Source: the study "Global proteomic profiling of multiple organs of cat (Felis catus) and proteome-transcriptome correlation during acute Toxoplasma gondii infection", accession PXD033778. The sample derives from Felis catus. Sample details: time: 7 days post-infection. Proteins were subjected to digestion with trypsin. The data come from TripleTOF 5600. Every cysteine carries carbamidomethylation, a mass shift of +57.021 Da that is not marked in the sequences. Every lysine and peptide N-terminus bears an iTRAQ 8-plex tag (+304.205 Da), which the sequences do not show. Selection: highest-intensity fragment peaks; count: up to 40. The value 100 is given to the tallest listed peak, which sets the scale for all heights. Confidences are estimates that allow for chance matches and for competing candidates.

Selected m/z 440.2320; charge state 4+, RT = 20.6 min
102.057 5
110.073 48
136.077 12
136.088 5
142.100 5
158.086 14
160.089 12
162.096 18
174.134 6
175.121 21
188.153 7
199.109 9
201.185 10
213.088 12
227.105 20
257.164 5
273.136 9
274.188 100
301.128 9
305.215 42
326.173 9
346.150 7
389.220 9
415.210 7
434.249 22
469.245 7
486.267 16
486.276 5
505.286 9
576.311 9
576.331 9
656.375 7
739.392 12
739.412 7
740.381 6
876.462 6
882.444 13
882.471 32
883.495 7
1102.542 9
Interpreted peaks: 175.12: y1, 274.19: y2, 389.22: y3, 486.27: y4, 656.38: y6, 882.47: y8, 434.25: b1, 505.29: b2, 576.33: b3, 739.39: b4, 876.46: b5, 1102.54: b7, 257.16: y2-NH3, 469.25: y4-NH3, 199.11: internal-PE-CO, 213.09: internal-PD, 227.11: internal-PE, 326.17: internal-PEV, 102.06: immonium E, 110.07: immonium H, 136.08: immonium Y, 305.22: intact tag
Plausible peptides: {"EAAYHPEVAPDVR": "almost certain"}
Modifications: only the fixed ones
Molecular formula: C71[13C]7H120N21[15N]O24
Theoretical neutral mass: 1756.9051 Da
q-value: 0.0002
Protein: Talin 1 (TLN1, A0ABI7X3Y4)
Residues the ladder does not order: P6-E7, V8-A9